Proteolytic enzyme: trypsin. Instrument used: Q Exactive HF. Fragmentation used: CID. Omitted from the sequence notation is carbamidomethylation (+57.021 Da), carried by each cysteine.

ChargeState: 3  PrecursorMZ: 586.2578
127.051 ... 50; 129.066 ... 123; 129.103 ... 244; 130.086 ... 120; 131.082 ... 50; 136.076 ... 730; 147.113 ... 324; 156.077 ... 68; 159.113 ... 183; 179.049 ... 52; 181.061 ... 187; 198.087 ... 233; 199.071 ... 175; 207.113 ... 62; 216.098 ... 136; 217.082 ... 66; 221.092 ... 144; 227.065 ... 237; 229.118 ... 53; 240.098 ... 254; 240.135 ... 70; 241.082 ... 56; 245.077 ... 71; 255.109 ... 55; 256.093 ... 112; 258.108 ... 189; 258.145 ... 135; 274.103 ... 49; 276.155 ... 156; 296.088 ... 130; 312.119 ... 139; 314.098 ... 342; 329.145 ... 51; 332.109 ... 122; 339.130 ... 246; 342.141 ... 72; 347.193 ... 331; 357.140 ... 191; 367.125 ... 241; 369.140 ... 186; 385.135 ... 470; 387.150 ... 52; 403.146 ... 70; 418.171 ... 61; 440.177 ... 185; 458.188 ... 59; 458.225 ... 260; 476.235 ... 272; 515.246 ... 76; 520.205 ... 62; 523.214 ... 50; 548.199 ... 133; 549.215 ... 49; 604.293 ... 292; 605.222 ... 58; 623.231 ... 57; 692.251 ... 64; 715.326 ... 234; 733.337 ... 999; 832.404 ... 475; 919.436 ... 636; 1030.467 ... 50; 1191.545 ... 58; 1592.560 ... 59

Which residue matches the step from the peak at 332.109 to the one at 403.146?
The gap is 71.037, which matches alanine (A), residue mass 71.037.

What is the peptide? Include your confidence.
{"EDSAYGSQSVEQEAEK": "99%"}

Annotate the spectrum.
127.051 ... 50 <unassigned>; 129.066 ... 123 <unassigned>; 129.103 ... 244 <y1-H2O>; 130.086 ... 120 <y1-NH3>; 131.082 ... 50 <unassigned>; 136.076 ... 730 <immonium Y>; 147.113 ... 324 <y1>; 156.077 ... 68 <unassigned>; 159.113 ... 183 <unassigned>; 179.049 ... 52 <unassigned>; 181.061 ... 187 <unassigned>; 198.087 ... 233 <internal SQ-H2O>; 199.071 ... 175 <unassigned>; 207.113 ... 62 <unassigned>; 216.098 ... 136 <internal SQ>; 217.082 ... 66 <a2>; 221.092 ... 144 <internal YG>; 227.065 ... 237 <b2-H2O>; 229.118 ... 53 <internal VE>; 240.098 ... 254 <internal EQ-H2O>; 240.135 ... 70 <unassigned>; 241.082 ... 56 <unassigned>; 245.077 ... 71 <b2>; 255.109 ... 55 <unassigned>; 256.093 ... 112 <internal DSA-H2O>; 258.108 ... 189 <internal EQ>; 258.145 ... 135 <y2-H2O>; 274.103 ... 49 <internal DSA>; 276.155 ... 156 <y2>; 296.088 ... 130 <unassigned>; 312.119 ... 139 <unassigned>; 314.098 ... 342 <b3-H2O>; 329.145 ... 51 <internal QEA>; 332.109 ... 122 <b3>; 339.130 ... 246 <unassigned>; 342.141 ... 72 <unassigned>; 347.193 ... 331 <y3>; 357.140 ... 191 <unassigned>; 367.125 ... 241 <unassigned>; 369.140 ... 186 <internal EQE-H2O>; 385.135 ... 470 <b4-H2O>; 387.150 ... 52 <internal EQE>; 403.146 ... 70 <b4>; 418.171 ... 61 <unassigned>; 440.177 ... 185 <unassigned>; 458.188 ... 59 <internal EQEA>; 458.225 ... 260 <y4-H2O>; 476.235 ... 272 <y4>; 515.246 ... 76 <y9-H2O^2+>; 520.205 ... 62 <unassigned>; 523.214 ... 50 <unassigned>; 548.199 ... 133 <b5-H2O>; 549.215 ... 49 <unassigned>; 604.293 ... 292 <y5>; 605.222 ... 58 <b6-H2O>; 623.231 ... 57 <b6>; 692.251 ... 64 <b7-H2O>; 715.326 ... 234 <y6-H2O>; 733.337 ... 999 <y6>; 832.404 ... 475 <y7>; 919.436 ... 636 <y8>; 1030.467 ... 50 <y9-NH3>; 1191.545 ... 58 <y11>; 1592.560 ... 59 <unassigned>

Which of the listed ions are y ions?
y1, y2, y3, y4, y5, y6, y7, y8 and y11.